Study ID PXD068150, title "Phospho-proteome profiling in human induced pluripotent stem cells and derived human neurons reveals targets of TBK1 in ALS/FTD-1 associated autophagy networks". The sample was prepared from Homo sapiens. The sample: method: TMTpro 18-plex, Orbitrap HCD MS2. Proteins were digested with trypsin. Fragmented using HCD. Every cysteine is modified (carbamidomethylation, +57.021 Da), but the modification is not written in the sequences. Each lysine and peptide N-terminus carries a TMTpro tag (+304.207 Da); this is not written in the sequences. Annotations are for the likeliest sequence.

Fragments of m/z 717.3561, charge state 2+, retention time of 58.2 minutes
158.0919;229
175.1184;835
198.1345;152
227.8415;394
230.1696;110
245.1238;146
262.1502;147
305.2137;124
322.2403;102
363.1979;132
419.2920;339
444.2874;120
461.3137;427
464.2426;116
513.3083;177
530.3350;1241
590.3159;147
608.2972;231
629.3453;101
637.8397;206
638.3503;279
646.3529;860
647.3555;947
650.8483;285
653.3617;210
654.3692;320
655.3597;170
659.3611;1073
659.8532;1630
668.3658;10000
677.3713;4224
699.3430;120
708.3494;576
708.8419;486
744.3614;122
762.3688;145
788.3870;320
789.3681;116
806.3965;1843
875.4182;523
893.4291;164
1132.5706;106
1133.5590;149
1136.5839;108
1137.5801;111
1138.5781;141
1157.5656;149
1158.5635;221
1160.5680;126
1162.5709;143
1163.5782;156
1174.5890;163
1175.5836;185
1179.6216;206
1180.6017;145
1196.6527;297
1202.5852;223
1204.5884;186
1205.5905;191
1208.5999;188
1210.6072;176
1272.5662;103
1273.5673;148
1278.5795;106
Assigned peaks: y_1-NH3 = 158.0919; y_1 = 175.1184; y_2-NH3 = 245.1238; y_2 = 262.1502; whole tag = 305.2137; y_3 = 363.1979; b_1 = 461.3137; y_4 = 464.2426; b_2-H3PO4 = 530.3350; y_6 = 608.2972; prec-H3PO4^2 = 668.3658; prec-H2O^2 = 708.3494; prec-NH3^2 = 708.8419; y_8-H2O = 788.3870; y_8-NH3 = 789.3681; y_8 = 806.3965; y_9-H3PO4 = 875.4182
Sequences that fit: {"RS[Phospho]PTGSTTSR": "confident, 99%"}
Formula: C48[13C]7H98N17[15N]2O23P; Theoretical neutral mass: 1432.6996 Da; Precursor error: -1.4 ppm; Matched intensity: 52%; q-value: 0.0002; Species: Homo sapiens; Order taken from the database: P3-T4, G5-S6